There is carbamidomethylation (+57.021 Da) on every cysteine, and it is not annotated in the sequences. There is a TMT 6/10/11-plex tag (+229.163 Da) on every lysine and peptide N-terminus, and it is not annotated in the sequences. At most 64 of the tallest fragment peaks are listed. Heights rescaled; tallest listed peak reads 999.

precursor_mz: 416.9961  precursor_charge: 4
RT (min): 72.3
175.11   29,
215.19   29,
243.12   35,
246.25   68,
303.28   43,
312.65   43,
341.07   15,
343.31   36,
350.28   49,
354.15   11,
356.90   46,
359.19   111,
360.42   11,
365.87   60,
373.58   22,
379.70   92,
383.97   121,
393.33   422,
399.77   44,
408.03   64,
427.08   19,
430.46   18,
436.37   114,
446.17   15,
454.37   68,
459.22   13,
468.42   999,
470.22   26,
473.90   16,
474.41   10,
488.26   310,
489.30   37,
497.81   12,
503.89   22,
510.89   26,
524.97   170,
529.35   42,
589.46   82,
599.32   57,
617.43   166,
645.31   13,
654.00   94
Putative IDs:
  LADRIHLEELAR 99%
Modified residues: only the fixed ones
Elemental formula: C70[13C]4H126N21[15N]O21
Theoretical neutral mass: 1663.9572 Da
Mass error: -1.2 ppm
Backbone bonds with an ion: 9 of 11
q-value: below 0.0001
Taxon: Mus musculus
Order taken from the database: A2-D3, R4-I5
Explained peaks: 175.11 (y1), 246.25 (y2), 343.31 (b1), 359.19 (y3), 365.87 (y6^2), 379.70 (y9^3), 393.33 (b8^3), 399.77 (b5^2), 468.42 (b6^2), 470.22 (y4-18), 488.26 (y4), 489.30 (y4 13C), 524.97 (b7^2), 529.35 (b3), 589.46 (b8^2), 599.32 (y5-18), 617.43 (y5), 654.00 (b9^2)

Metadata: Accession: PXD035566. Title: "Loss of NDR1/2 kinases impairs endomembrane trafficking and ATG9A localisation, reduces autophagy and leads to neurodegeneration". The sample was taken from Mus musculus. Sample details: strain: C57BL/6J background; material: hippocampus; time: postnatal day 20; extract: total proteome (phospho-enrichment flow-through), high-pH reversed-phase fraction; tmt mix: 5 control and 5 Ndr1/2 double knockout hippocampi; fraction: high-pH fraction 4. Digestion was done with trypsin. The fragmentation method was CID, and the measurements were made on Orbitrap Eclipse. MS2 resolution: low (0.5 m/z tolerance).